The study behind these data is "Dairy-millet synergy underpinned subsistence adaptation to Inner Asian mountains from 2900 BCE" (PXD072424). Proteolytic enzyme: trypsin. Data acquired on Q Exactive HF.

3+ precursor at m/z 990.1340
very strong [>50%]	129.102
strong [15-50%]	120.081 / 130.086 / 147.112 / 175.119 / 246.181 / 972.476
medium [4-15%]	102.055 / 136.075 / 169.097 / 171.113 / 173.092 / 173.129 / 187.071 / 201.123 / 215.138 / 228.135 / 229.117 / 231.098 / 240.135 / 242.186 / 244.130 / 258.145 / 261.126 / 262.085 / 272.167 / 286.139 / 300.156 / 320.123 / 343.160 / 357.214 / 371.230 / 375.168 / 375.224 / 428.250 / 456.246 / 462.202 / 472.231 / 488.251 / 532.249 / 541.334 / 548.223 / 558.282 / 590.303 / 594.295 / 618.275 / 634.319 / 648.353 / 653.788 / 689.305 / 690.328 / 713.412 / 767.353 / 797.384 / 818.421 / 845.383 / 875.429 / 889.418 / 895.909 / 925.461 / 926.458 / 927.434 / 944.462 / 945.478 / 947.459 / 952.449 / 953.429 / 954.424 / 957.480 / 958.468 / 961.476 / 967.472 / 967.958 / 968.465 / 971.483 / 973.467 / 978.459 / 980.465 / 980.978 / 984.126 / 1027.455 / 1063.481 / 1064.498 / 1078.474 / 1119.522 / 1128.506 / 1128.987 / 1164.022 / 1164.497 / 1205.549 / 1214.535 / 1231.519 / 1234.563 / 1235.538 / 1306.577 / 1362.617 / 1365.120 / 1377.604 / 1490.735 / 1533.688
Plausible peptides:
  IKEGLTATTFEEDGVAAGN(deam)HEYC(cam)VEVK	very high
Elemental formula: C128H198N32O47S
Calculated monoisotopic mass: 2967.3808 Da
Precursor error: -0.2 ppm
Bond coverage: 17 of 26
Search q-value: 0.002
Observed mass: 2967.380 Da
Ions assigned: imm E (102.055) | imm F (120.081) | y1-H2O+ (129.102) | y1-NH3+ (130.086) | imm Y (136.075) | y1+ (147.112) | internal GVA (228.135) | b2+ (242.186) | y2+ (246.181) | internal EGL (300.156) | internal DGVA (343.160) | b7++ (357.214) | b3+ (371.230) | y3+ (375.224) | b4+ (428.250) | y8++ (532.249) | b5+ (541.334) | y10++ (618.275) | y5+ (634.319) | y11++ (653.788) | y12++ (689.305) | b7+ (713.412) | y14++ (767.353) | y6+ (797.384) | b19-H2O++ (944.462) | precursor-H2O+++ (984.126) | y18++ (1027.455) | y8+ (1063.481) | y20++ (1128.506) | y21++ (1164.022) | y22-H2O++ (1205.549) | y22++ (1214.535) | y10+ (1235.538) | y11+ (1306.577) | y12+ (1377.604) | y14+ (1533.688)